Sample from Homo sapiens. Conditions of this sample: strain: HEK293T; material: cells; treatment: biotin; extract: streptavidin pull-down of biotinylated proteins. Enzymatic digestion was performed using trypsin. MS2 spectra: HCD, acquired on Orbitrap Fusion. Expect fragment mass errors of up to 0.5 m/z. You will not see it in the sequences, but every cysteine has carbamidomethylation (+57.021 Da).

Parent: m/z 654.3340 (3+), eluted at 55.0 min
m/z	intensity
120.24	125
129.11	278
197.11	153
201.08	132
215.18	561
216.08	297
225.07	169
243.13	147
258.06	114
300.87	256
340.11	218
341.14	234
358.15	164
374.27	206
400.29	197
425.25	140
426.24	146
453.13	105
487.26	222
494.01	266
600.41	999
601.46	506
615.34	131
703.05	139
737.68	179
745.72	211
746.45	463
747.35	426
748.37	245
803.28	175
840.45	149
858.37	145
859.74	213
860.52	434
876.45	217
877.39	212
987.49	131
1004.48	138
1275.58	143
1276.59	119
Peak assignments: y3 +NIK at 374.27, y5 +PE at 600.41, y5(2+) at 300.87, y7 +EF at 876.45, y8 +Q at 1004.48, y11 +N(+0.98)GV at 1275.58, y13(2+) +SK at 745.72, y15(2+) +DI at 859.74, b2 +EL at 243.13, b3 +D at 358.15, b8 at 858.37, y1-H2O at 129.11, y8-NH3 at 987.49, b2-H2O at 225.07, b3-H2O at 340.11, b8-H2O at 840.45, a2 at 215.18, y5+i at 601.46, y11+i at 1276.59
Peptide call: ELDISKN(+0.98)GVQEFPENIK [0.95]
Calculated mass: 1959.9789 Da
Error: +0.6 ppm
Bond coverage: 9 of 16
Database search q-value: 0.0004
Neutral mass: 1959.980 Da